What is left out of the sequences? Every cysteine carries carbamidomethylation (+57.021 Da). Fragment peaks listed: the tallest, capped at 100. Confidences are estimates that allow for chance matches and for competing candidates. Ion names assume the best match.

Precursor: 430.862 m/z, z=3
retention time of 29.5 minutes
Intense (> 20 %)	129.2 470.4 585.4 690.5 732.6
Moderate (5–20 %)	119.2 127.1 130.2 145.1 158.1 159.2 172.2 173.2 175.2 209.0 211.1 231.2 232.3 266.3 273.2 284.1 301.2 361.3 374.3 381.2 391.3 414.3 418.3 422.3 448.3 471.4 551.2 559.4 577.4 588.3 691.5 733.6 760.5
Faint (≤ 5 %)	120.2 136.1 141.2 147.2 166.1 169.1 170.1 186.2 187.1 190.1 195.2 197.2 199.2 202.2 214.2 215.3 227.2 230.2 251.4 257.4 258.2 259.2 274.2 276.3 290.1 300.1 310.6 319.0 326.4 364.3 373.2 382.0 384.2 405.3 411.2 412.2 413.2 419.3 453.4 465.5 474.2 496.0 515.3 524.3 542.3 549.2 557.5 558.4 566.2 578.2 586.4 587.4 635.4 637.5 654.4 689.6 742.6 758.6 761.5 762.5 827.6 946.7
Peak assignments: [(145.1, "a2"), (173.2, "b2"), (175.2, "y1"), (232.3, "y2"), (273.2, "a3"), (301.2, "b3 or b5++"), (361.3, "y3"), (414.3, "y7++"), (448.3, "y4"), (577.4, "y5"), (578.2, "y5 isotope"), (690.5, "y6"), (691.5, "y6 isotope"), (827.6, "y7")]
Ranking:
- DGQYHLESEGR (99%)
Modifications: none | Chemical formula: C53H79N17O21 | Protein: Enolase (eno, Q9RR60) | Observed mass: 1289.564 Da

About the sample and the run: The peptides come from proteins digested with trypsin. Note that fragmentation was by HCD. The fragment scans are low resolution (about ±0.5 m/z).